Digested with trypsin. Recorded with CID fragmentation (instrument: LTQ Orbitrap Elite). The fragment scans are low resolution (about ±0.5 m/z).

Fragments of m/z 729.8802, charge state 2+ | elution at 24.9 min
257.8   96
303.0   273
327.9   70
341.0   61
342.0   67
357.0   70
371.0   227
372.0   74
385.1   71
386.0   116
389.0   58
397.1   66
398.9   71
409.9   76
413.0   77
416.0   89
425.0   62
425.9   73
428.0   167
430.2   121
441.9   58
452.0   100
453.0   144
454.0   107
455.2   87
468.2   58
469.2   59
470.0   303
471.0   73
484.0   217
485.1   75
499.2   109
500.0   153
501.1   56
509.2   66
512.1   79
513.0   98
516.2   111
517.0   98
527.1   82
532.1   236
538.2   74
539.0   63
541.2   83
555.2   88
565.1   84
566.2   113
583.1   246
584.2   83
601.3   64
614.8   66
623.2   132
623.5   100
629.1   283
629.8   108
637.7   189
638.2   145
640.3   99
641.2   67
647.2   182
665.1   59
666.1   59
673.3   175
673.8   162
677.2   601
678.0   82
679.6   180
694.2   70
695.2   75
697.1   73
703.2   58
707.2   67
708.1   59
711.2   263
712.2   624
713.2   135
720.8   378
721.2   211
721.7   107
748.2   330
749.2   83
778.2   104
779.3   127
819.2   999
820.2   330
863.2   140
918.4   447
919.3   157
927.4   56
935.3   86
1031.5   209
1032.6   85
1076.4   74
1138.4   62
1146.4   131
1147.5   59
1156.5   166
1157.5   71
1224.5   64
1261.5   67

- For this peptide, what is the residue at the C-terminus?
  Arginine [R].

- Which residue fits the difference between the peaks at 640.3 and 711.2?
  The gap amounts to 70.9; the matching residue is alanine (A) at residue mass 71.0.

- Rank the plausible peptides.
  IAQDLVATDNDKR (99%)

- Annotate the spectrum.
  y7 at 819.2, y8 at 918.4, precursor-H2O^2 at 720.8, y7 M+1 at 820.2, y6 at 748.2, y2 at 303.0, b7 at 711.2, y4 at 532.1, y9 at 1031.5, y11^2 at 637.7, y5 at 647.2, y12^2 at 673.3, b4 at 428.0, b11 at 1156.5, y8 M+1 at 919.3, b6-NH3 at 623.2, y10 at 1146.4, y9^2 at 516.2, b6 at 640.3, y9 M+1 at 1032.6, b5 at 541.2, y6 M+1 at 749.2, b11 M+1 at 1157.5, b7-NH3 at 694.2, b11-H2O at 1138.4, y10 M+1 at 1147.5, b9 at 927.4

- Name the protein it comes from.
  Sugar isomerase (A4U53_00290, A0A179BUG8, Rhizobium leguminosarum), residues 6 to 18 (not unique: other genes encoding it, 6).

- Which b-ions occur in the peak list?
  b4, b5, b6, b7, b9 and b11.

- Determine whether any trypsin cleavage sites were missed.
  Cleavage did not occur after K12; the total is 1.

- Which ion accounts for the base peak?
  The peak at m/z 819.2 belongs to y7, i.e. the last 7 residues (ATDNDKR), charge 1+.